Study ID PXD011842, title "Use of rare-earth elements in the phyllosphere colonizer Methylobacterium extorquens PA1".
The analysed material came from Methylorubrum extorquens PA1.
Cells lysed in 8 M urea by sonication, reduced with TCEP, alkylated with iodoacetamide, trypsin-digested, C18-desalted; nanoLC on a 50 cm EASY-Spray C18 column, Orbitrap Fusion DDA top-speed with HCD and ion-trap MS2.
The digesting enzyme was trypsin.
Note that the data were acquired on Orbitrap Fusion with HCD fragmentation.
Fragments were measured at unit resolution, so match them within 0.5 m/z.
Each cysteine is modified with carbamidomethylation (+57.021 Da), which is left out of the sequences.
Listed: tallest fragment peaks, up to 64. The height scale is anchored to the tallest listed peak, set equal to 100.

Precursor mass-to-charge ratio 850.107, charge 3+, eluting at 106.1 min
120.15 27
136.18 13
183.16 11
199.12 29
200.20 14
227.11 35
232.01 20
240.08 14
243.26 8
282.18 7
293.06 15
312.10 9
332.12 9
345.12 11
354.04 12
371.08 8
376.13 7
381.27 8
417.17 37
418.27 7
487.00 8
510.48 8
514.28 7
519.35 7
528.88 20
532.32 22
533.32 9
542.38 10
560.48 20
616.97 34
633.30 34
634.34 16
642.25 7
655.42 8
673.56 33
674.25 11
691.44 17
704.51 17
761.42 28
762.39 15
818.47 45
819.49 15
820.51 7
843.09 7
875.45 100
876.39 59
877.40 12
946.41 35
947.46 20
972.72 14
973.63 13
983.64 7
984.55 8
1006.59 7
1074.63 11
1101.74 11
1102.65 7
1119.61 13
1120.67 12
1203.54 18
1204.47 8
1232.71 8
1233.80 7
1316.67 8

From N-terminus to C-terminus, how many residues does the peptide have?
25 residues in total.

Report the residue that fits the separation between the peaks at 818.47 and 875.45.
Gap: 56.98 | Match: glycine (G) | Residue mass: 57.02

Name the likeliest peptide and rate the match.
LLYETAPIAFLIEQAGGGATDGQGR (confidence 99%)

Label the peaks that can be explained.
417.17 = y4, 532.32 = y5, 633.30 = y6, 761.42 = y8, 381.27 = y8++, 818.47 = y9, 875.45 = y10, 946.41 = y11, 1074.63 = y12, 1203.54 = y13, 1316.67 = y14, 227.11 = b2, 519.35 = b4, 691.44 = b6, 972.72 = b9, 487.00 = b9++, 1119.61 = b10, 560.48 = b10++, 1232.71 = b11, 616.97 = b11++, 673.56 = b12++, 514.28 = y5-H2O, 528.88 = y12-H2O++, 1006.59 = y21-H2O++, 199.12 = a2, 120.15 = immonium F, 136.18 = immonium Y, 418.27 = y4 isotope, 533.32 = y5 isotope, 634.34 = y6 isotope, 762.39 = y8 isotope, 819.49 = y9 isotope, 876.39 = y10 isotope, 947.46 = y11 isotope, 1120.67 = b10 isotope, 1204.47 = y13 isotope